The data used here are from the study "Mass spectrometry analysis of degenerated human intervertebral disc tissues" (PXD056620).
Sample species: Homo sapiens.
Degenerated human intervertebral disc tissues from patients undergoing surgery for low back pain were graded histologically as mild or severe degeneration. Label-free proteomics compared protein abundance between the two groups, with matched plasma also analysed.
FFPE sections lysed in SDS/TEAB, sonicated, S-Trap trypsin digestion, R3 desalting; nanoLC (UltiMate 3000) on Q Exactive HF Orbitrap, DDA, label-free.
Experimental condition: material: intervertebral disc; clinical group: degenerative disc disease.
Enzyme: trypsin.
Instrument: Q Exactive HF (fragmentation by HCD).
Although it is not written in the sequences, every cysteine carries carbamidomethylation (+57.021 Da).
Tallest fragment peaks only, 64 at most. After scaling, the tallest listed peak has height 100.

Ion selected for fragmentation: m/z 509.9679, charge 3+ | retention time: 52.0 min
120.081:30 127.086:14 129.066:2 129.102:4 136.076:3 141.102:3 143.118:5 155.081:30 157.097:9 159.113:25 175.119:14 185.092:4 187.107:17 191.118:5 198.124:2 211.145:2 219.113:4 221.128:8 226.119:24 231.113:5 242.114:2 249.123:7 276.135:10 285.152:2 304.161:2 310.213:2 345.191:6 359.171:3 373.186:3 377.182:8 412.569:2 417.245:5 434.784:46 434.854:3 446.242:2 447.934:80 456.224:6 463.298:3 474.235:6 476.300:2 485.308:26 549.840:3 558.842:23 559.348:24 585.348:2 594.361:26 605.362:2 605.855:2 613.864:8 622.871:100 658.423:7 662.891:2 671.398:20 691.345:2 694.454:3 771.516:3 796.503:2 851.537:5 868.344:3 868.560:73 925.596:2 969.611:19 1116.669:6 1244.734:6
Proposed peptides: {"VSPGAFTPLVK[Methyl]LER": "very likely"}
PTMs: methylation on K11
Elemental formula: C71H118N18O19
Error: -0.1 ppm
Bonds covered: 10 of 13
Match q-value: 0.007
Protein match: Decorin (DCN, P07585)
Residues: 120-133
Assignments: 175.12 y1; 304.16 y2; 417.25 y3; 658.42 y5; 868.56 y7; 434.78 y7++; 969.61 y8; 485.31 y8++; 1116.67 y9; 558.84 y9++; 594.36 y10++; 1244.73 y11; 622.87 y11++; 671.40 y12++; 447.93 y12+++; 187.11 b2; 851.54 y7-NH3; 476.30 y8-H2O++; 549.84 y9-H2O++; 613.86 y11-H2O++; 159.11 a2; 127.09 internal PG-CO; 129.07 internal GA; 155.08 internal PG; 157.10 internal SP-CO; 185.09 internal SP; 191.12 internal AF-CO; 211.15 internal PL; 219.11 internal AF; 221.13 internal FT-CO; 226.12 internal PGA; 231.11 internal FT-H2O; 242.11 internal SPG; 249.12 internal FT; 276.14 internal GAF; 310.21 internal PLV; 373.19 internal PGAF; 377.18 internal GAFT; 474.24 internal PGAFT; 694.45 internal PLVK[Methyl]LE; 120.08 immonium F; 559.35 y9++ iso1